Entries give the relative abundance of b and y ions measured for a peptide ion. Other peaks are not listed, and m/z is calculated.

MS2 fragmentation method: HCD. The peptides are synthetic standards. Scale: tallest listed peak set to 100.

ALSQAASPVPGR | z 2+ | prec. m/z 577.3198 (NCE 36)
175.119; 11 <y1> / 185.128; 30 <b2> / 232.140; 3 <y2> / 272.160; 6 <b3> / 306.677; 2 <y6++> /
329.193; 65 <y3> / 400.219; 4 <b4> / 428.262; 4 <y4> / 471.256; 6 <b5> / 525.314; 85 <y5> /
542.293; 1 <b6> / 612.346; 77 <y6> / 683.383; 100 <y7> / 754.421; 89 <y8> / 882.479; 15 <y9> /
969.511; 35 <y10>

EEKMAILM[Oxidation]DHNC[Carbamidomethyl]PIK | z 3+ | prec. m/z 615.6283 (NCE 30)
147.113; 75 <y1> / 259.092; 11 <b2> / 260.197; 12 <y2> / 316.165; 6 <y5++> / 357.250; 23 <y3> /
384.695; 24 <y6++> / 442.208; 11 <y7++> / 515.726; 15 <y8++> / 517.280; 16 <y4> / 518.228; 13 <b4> /
572.268; 52 <y9++> / 589.265; 6 <b5> / 628.810; 25 <y10++> / 631.323; 28 <y5> / 664.328; 100 <y11++> /
702.349; 6 <b6> / 729.849; 93 <y12++> / 744.818; 16 <b12++> / 768.382; 20 <y6> / 793.896; 32 <y13++> /
849.886; 5 <b14++> / 883.409; 30 <y7> / 1030.444; 17 <y8> / 1143.529; 12 <y9>

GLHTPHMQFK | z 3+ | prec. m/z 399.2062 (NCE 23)
147.113; 13 <y1> / 171.113; 20 <b2> / 294.181; 11 <y2> / 308.172; 41 <b3> / 322.169; 39 <b6++> /
345.673; 27 <y5++> / 387.689; 6 <b7++> / 394.200; 20 <y6++> / 409.219; 7 <b4> / 422.240; 7 <y3> /
444.723; 40 <y7++> / 451.719; 33 <b8++> / 513.253; 100 <y8++> / 525.253; 13 <b9++> / 553.280; 33 <y4> /
643.331; 5 <b6> / 690.339; 5 <y5> / 787.392; 20 <y6> / 888.440; 3 <y7>

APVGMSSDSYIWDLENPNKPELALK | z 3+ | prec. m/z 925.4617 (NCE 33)
147.113; 44 <y1> / 169.097; 82 <b2> / 260.197; 21 <y2> / 268.166; 13 <b3> / 325.187; 30 <b4> /
331.234; 28 <y3> / 444.318; 19 <y4> / 456.228; 11 <b5> / 505.306; 16 <y9++> / 543.260; 9 <b6> /
626.848; 8 <y11++> / 670.413; 100 <y6> / 745.319; 13 <b8> / 798.508; 11 <y7> / 832.351; 9 <b9> /
833.944; 13 <y14++> / 890.486; 8 <y15++> / 912.551; 12 <y8> / 995.414; 26 <b10> / 1009.604; 66 <y9> /
1108.498; 23 <b11> / 1123.647; 29 <y10> / 1252.690; 22 <y11> / 1365.774; 14 <y12> / 1409.604; 9 <b13> /
1480.801; 19 <y13> / 1666.880; 19 <y14>

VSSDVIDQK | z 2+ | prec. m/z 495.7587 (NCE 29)
147.113; 4 <y1> / 187.108; 42 <b2> / 274.140; 1 <b3> / 275.171; 29 <y2> / 301.679; 1 <y5++> /
389.167; 14 <b4> / 390.198; 27 <y3> / 402.709; 1 <y7++> / 446.225; 1 <y8++> / 488.235; 4 <b5> /
503.282; 30 <y4> / 601.319; 1 <b6> / 602.351; 25 <y5> / 716.346; 1 <b7> / 717.378; 19 <y6> /
804.410; 100 <y7> / 891.442; 100 <y8>

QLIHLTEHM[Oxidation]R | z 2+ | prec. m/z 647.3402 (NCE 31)
175.119; 100 <y1> / 242.150; 63 <b2> / 355.234; 35 <b3> / 470.227; 81 <y7++> / 492.293; 13 <b4> /
526.769; 36 <y8++> / 583.311; 16 <y9++> / 588.256; 14 <y4> / 605.377; 10 <b5> / 689.304; 69 <y5> /
802.388; 90 <y6> / 939.447; 72 <y7> / 1052.531; 11 <y8>

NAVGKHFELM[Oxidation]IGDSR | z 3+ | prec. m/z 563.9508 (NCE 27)
175.119; 2 <y1> / 186.087; 45 <b2> / 262.151; 77 <y2> / 285.156; 26 <b3> / 347.663; 3 <y6++> /
377.178; 2 <y3> / 404.205; 8 <y7++> / 434.199; 36 <y4> / 442.225; 15 <b8++> / 498.767; 10 <b9++> /
542.261; 2 <y9++> / 547.283; 41 <y5> / 572.284; 14 <b10++> / 610.790; 21 <y10++> / 628.826; 7 <b11++> /
674.838; 6 <y11++> / 694.319; 25 <y6> / 703.348; 91 <y12++> / 714.851; 35 <b13++> / 752.882; 100 <y13++> /
758.367; 4 <b14++> / 788.401; 13 <y14++> / 807.403; 14 <y7> / 883.442; 9 <b8> / 936.445; 11 <y8> /
996.526; 3 <b9> / 1083.514; 10 <y9>

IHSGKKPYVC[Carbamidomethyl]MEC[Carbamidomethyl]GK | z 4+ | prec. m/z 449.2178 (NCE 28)
147.113; 23 <y1> / 204.134; 32 <y2> / 251.150; 83 <b2> / 312.628; 8 <y5++> / 337.531; 14 <b9+++> /
338.182; 11 <b3> / 364.165; 99 <y3> / 390.874; 36 <b10+++> / 392.643; 11 <y6++> / 434.555; 6 <b11+++> /
456.259; 18 <b8++> / 477.569; 5 <b12+++> / 493.208; 100 <y4> / 505.793; 24 <b9++> / 515.240; 17 <y13+++> /
523.299; 5 <b5> / 560.927; 65 <y14+++> / 585.808; 48 <b10++> / 624.248; 82 <y5> / 636.283; 7 <y10++> /
651.328; 9 <b11++> / 715.850; 5 <b12++> / 784.279; 33 <y6>

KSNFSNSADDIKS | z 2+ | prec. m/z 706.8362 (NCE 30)
106.050; 6 <y1> / 216.134; 13 <b2> / 234.145; 65 <y2> / 330.177; 9 <b3> / 347.229; 29 <y3> /
462.256; 11 <y4> / 477.246; 9 <b4> / 564.278; 9 <b5> / 765.353; 10 <b7> / 849.395; 8 <y8> /
936.427; 18 <y9> / 951.417; 17 <b9> / 1066.444; 100 <b10> / 1083.495; 7 <y10> / 1179.528; 54 <b11> /
1197.538; 11 <y11> / 1284.570; 15 <y12>

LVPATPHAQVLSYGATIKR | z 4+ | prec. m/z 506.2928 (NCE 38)
175.119; 42 <y1> / 208.653; 1 <y3++> / 213.160; 25 <b2> / 259.176; 11 <y4++> / 294.695; 7 <y5++> /
299.171; 4 <y8+++> / 303.214; 17 <y2> / 323.206; 10 <y6++> / 404.737; 11 <y7++> / 416.298; 22 <y3> /
448.253; 7 <y8++> / 458.256; 4 <b9++> / 481.940; 1 <y13+++> / 504.795; 2 <y9++> / 514.291; 5 <y14+++> /
517.346; 40 <y4> / 588.383; 22 <y5> / 618.359; 2 <y11++> / 645.404; 100 <y6> / 653.878; 2 <y12++> /
722.407; 5 <y13++> / 770.933; 6 <y14++> / 808.468; 40 <y7> / 895.500; 77 <y8> / 905.502; 1 <y17++> /
915.505; 5 <b9> / 1008.584; 32 <y9> / 1107.652; 10 <y10> / 1235.711; 6 <y11> / 1306.748; 6 <y12>